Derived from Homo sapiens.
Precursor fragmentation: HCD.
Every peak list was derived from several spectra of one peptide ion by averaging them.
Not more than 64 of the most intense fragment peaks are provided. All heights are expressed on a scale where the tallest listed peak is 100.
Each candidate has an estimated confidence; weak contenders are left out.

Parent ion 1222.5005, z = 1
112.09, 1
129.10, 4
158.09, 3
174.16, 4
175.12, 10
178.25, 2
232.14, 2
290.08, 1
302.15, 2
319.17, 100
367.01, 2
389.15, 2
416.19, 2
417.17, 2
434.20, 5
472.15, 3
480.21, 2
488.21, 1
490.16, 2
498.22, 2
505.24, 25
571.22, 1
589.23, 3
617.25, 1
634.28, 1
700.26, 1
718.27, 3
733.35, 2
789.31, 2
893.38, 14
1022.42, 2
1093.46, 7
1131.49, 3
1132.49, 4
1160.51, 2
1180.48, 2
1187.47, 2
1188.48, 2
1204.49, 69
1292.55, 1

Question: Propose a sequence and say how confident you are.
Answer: EAEC[+57.0215]VEADSGR (prob. 0.99)

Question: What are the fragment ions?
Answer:
* 112.09 = imm R-NH3
* 175.12 = y1
* 232.14 = y2
* 290.08 = internal EC[+57.0215]
* 319.17 = y3
* 389.15 = internal EC[+57.0215]V
* 416.19 = y4-H2O
* 434.20 = y4
* 488.21 = y5-NH3
* 490.16 = b4
* 505.24 = y5
* 571.22 = b5-H2O
* 589.23 = b5
* 617.25 = y6-NH3
* 634.28 = y6
* 700.26 = b6-H2O
* 718.27 = b6
* 733.35 = y7
* 789.31 = b7
* 893.38 = y8
* 1022.42 = y9
* 1093.46 = y10
* 1204.49 = parent-H2O

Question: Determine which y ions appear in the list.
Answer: y1, y2, y3, y4, y5, y6, y7, y8, y9 and y10.

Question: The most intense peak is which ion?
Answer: Peak m/z 319.17 -> y3: the last 3 residues (SGR), charge 1+.